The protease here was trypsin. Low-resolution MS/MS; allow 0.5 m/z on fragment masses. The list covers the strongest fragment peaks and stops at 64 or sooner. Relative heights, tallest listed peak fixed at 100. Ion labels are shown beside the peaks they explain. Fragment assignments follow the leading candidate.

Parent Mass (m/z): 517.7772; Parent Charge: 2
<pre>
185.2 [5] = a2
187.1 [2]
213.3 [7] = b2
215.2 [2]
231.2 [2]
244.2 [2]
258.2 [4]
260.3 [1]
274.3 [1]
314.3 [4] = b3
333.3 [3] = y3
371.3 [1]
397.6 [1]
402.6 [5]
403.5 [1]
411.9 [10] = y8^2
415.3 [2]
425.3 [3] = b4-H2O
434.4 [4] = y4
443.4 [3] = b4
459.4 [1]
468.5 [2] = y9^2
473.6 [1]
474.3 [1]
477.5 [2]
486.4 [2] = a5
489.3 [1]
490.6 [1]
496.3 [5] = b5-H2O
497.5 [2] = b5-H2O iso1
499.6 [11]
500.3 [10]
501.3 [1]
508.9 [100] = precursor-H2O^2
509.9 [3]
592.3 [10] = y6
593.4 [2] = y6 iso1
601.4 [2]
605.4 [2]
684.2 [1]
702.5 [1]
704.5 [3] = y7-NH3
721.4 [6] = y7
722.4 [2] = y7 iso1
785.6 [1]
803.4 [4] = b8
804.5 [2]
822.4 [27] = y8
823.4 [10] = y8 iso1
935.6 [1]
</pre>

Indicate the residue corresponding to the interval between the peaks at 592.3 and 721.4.
The step is 129.1; glutamate (E) has residue mass 129.0 and matches it.

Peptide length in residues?
Length: 10 residues.

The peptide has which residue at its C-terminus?
Arginine (R).

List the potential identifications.
  VLTEASTTGR [very high]

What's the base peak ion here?
m/z 508.9 is identified as precursor-H2O^2, representing the whole peptide after loss of water.

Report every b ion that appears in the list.
b2, b3, b4 and b8.

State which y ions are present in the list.
y3, y4, y6, y7, y8 and y9.